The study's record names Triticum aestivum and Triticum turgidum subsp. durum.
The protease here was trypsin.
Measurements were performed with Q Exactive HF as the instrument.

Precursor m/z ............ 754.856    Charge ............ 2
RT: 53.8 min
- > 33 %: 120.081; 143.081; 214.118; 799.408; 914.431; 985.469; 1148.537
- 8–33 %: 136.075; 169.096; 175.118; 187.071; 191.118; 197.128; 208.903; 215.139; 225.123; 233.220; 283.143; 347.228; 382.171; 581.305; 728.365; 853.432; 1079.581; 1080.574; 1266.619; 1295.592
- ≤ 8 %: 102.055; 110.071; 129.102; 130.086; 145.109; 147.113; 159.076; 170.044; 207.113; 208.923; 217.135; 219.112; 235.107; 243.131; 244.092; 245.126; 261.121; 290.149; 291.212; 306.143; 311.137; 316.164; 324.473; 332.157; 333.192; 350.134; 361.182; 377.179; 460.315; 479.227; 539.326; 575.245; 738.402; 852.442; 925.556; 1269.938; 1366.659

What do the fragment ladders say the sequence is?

Precursor m/z 754.856 at 2+ works out to 1507.697 Da neutral mass.

y-ion ladder, read starting at the C-terminus, from H2O plus a proton (19.018):
y1 175.118: +156.100 = R
y 581.305: +406.187 = a stretch of undetermined residues
y 728.365: +147.060 = F
y 799.408: +71.043 = A
y 914.431: +115.023 = D
y 985.469: +71.038 = A
y 1148.537: +163.068 = Y
y 1295.592: +147.055 = F
Delta (MH+ - last y): 213.11 = a gap, perhaps G + R, or N + V

For the b series, read from the N-terminus and start from a proton (1.007):
b2 143.081: +142.074 = possibly A + A
b3 214.118: +71.037 = A
b4 361.182: +147.064 = F

Sequence with mass gaps: (142.074 Da)AFYADAF(406.187 Da)R.

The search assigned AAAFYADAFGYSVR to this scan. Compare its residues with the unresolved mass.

AA weighs 142.074, for the gap of 142.074.
GYSV weighs 406.185, for the gap of 406.187.
Calculated mass 1507.710 Da; observed 1507.697 Da.

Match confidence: good
Peak assignments: 120.081 imm. F | 136.075 imm. Y | 143.081 b2 | 159.076 internal AD-CO | 175.118 y1 | 187.071 internal AD | 191.118 internal AF-CO | 207.113 internal YA-CO | 214.118 b3 | 219.112 internal AF | 235.107 internal YA | 283.143 internal FY-CO | 290.149 internal AAF | 311.137 internal FY | 333.192 a4 | 350.134 internal YAD | 361.182 b4 | 581.305 y5 | 728.365 y6 | 799.408 y7 | 914.431 y8 | 985.469 y9 | 1148.537 y10 | 1295.592 y11 | 1366.659 y12